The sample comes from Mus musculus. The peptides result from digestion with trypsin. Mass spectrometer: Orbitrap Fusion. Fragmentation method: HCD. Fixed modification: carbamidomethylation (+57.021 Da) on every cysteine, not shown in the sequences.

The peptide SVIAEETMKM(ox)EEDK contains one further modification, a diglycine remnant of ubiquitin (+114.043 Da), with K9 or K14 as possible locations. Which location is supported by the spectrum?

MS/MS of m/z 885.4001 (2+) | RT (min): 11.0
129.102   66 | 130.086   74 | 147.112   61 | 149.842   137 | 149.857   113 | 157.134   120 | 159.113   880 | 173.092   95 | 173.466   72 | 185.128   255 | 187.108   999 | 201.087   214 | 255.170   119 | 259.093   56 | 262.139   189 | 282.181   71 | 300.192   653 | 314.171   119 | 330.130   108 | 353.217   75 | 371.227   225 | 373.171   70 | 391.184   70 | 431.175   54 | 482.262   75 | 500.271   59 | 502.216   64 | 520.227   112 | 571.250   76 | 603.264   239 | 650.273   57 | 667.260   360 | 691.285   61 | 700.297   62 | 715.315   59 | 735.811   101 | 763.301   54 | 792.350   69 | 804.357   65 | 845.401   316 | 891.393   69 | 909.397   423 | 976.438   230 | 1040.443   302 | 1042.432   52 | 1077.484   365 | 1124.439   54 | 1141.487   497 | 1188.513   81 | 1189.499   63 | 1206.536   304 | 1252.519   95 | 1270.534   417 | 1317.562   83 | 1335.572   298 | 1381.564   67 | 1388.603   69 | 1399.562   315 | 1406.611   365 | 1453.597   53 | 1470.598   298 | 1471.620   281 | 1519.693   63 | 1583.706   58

Ion(s) y2 at 262.139, y4 at 520.227 and y5 at 667.260: match for K9, no match for K14. The location is K9: SVIAEETMK(gg)M(ox)EEDK.

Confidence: 99%
Peak identities:
| m/z | ion |
|---|---|
| 147.11 | y1 |
| 262.14 | y2 |
| 391.18 | y3 |
| 520.23 | y4 |
| 667.26 | y5 |
| 909.40 | y6 |
| 1040.44 | y7 |
| 1141.49 | y8 |
| 571.25 | y8 2+ |
| 1270.53 | y9 |
| 1399.56 | y10 |
| 700.30 | y10 2+ |
| 1470.60 | y11 |
| 735.81 | y11 2+ |
| 1583.71 | y12 |
| 792.35 | y12 2+ |
| 187.11 | b2 |
| 300.19 | b3 |
| 371.23 | b4 |
| 500.27 | b5 |
| 129.10 | y1-H2O |
| 130.09 | y1-NH3 |
| 373.17 | y3-H2O |
| 502.22 | y4-H2O |
| 603.26 | y5-CH4SO |
| 845.40 | y6-CH4SO |
| 891.39 | y6-H2O |
| 976.44 | y7-CH4SO |
| 1077.48 | y8-CH4SO |
| 1124.44 | y8-NH3 |
| 1206.54 | y9-CH4SO |
| 1252.52 | y9-H2O |
| 1335.57 | y10-CH4SO |
| 1381.56 | y10-H2O |
| 691.29 | y10-H2O 2+ |
| 1406.61 | y11-CH4SO |
| 1453.60 | y11-NH3 |
| 1519.69 | y12-CH4SO |
| 282.18 | b3-H2O |
| 353.22 | b4-H2O |
| 482.26 | b5-H2O |
| 159.11 | a2 |
| 157.13 | int IA-CO |
| 173.09 | int AE-CO |
| 185.13 | int IA |
| 201.09 | int AE |
| 259.09 | int EE |
| 314.17 | int IAE |
| 330.13 | int AEE |
| 431.18 | int AEET |